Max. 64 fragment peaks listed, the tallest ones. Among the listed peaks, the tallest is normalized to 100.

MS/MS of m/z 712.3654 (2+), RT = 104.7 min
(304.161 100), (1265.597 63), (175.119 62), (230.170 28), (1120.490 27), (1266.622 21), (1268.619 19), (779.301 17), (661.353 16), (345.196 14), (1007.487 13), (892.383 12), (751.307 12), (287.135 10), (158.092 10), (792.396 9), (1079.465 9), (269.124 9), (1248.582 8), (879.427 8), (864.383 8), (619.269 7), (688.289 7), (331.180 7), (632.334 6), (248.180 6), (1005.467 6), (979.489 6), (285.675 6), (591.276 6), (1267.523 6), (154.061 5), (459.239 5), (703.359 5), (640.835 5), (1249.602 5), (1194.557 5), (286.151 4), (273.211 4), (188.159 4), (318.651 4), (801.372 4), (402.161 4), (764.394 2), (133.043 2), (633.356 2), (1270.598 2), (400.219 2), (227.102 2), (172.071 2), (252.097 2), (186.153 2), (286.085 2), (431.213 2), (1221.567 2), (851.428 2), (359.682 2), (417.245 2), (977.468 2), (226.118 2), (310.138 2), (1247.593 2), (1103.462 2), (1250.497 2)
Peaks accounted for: 133.043 = imm C(cam), 158.092 = y1-NH3, 175.119 = y1, 230.170 = tag ion, 286.085 = b2-H2O, 286.151 = y2-H2O, 287.135 = y2-NH3, 304.161 = y2, 400.219 = y3-NH3, 417.245 = y3, 431.213 = b5-H2O++, 632.334 = y5, 633.356 = a3, 640.835 = y8++, 661.353 = b3, 703.359 = p-H2O++, 764.394 = a4, 792.396 = b4, 851.428 = a5, 879.427 = b5, 979.489 = a6, 1007.487 = b6, 1249.602 = b8
Assignment: [Acetyl]-TC[Carbamidomethyl]K[TMT6plex]MSQLER
Est. probability: 0.99
Modified residues: acetylation on the N-terminus, carbamidomethylation on C2 and a TMT 6/10/11-plex tag on K3
Mass error: +0.0 ppm
Taxon: Homo sapiens
Order not fixed by the main ion series: C2-K3
Probably co-isolated: [TMT6plex]-DNC[Carbamidomethyl]C[Carbamidomethyl]ILDER, charge 2, m/z 712.33; its peaks: 459.239 = b2, 619.269 = b3, 779.301 = b4, 892.383 = b5, 1005.467 = b6, 1079.465 = y8, 1120.490 = b7

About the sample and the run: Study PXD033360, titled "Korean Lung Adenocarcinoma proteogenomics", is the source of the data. Sample origin: Homo sapiens. The sample: material: lung tissue; clinical group: never-smoker lung adenocarcinoma without EGFR or ALK alteration; extract: tryptic peptides, high-pH reversed-phase fraction, global proteome; fraction: 5. Proteolytic enzyme: trypsin. Instrument used: Q Exactive. Fragmentation used: HCD.